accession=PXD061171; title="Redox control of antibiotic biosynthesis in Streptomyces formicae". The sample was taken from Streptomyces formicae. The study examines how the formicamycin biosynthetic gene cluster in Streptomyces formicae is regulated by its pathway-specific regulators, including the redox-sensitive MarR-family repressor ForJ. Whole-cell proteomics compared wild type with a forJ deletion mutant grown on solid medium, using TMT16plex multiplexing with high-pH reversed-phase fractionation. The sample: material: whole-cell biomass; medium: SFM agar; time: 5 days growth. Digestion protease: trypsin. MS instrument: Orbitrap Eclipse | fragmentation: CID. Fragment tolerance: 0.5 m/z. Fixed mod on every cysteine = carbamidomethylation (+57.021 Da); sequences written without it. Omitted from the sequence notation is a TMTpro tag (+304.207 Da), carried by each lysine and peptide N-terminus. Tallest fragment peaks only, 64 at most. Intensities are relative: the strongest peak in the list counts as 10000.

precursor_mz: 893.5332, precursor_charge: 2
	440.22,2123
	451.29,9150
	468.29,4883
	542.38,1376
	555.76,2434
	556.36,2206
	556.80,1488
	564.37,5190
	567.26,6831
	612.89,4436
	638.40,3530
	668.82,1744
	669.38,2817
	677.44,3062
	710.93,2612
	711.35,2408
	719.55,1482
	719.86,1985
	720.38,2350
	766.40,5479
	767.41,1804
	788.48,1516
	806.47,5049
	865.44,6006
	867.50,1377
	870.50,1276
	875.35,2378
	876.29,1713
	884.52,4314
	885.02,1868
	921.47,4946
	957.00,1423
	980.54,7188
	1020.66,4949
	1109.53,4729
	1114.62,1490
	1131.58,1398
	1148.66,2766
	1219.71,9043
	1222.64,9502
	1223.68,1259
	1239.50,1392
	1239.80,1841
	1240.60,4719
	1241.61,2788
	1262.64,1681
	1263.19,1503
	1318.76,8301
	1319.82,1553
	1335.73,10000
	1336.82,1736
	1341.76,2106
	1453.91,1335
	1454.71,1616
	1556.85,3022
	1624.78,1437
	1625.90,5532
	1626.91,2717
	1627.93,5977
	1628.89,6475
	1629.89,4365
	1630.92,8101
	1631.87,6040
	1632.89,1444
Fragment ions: 440.22 (a1), 451.29 (y1), 468.29 (b1), 564.37 (y2), 567.26 (b2), 638.40 (b3), 677.44 (y3), 766.40 (b4), 767.41 (b4 13C), 788.48 (y4-H2O), 806.47 (y4), 865.44 (b5), 884.52 (precursor-H2O++), 921.47 (y5), 980.54 (b6), 1020.66 (y6), 1109.53 (b7), 1131.58 (y7-NH3), 1148.66 (y7), 1219.71 (y8), 1222.64 (b8), 1223.68 (b8 13C), 1318.76 (y9), 1319.82 (y9 13C), 1335.73 (b9), 1336.82 (b9 13C)
ID: YVAQVDELLK
Confidence: 99%
Mods: only the fixed ones
Molecular formula: C70[13C]14H138N14[15N]4O23
Monoisotopic mass: 1785.0533 Da
Explained intensity: 55%
Bonds covered: 9 of 9
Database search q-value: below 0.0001
Organism: Streptomyces formicae
Observed mass: 1785.052 Da
Order taken from the database: none